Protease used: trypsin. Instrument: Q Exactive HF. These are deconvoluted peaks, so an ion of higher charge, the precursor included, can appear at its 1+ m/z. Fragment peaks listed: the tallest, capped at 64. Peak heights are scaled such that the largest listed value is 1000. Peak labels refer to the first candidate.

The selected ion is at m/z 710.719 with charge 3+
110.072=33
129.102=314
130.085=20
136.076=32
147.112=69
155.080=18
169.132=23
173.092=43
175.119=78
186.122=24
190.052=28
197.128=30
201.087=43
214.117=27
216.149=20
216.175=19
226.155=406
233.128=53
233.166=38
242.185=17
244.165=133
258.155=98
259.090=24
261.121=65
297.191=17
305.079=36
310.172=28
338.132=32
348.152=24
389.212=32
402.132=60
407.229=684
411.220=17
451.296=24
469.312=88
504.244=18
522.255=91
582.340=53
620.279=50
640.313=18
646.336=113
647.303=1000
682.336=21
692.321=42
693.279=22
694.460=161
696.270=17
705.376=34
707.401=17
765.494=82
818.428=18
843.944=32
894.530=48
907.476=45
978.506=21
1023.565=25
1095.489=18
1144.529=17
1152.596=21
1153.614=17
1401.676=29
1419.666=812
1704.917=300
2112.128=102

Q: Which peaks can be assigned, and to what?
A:
| m/z | ion |
|---|---|
| 129.102 | y(1)-H2O |
| 130.085 | y(1)-NH3 |
| 147.112 | y(1) |
| 173.092 | a(2) |
| 201.087 | b(2) |
| 226.155 | y(2)-H2O |
| 244.165 | y(2) |
| 297.191 | APK internal |
| 411.220 | PVVD internal |
| 469.312 | y(4) |
| 694.460 | y(6) |
| 705.376 | y(13)^2+ |
| 765.494 | y(7) |
| 818.428 | b(8)-H2O |
| 843.944 | y(16)-H2O^2+ |
| 894.530 | y(8) |
| 907.476 | b(9) |
| 1023.565 | y(9) |
| 1419.666 | b(14)-NH3 |
| 1704.917 | y(16) |

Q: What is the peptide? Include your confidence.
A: EAPKPVVDAAEEEAPKPKPK
Conf.: 99%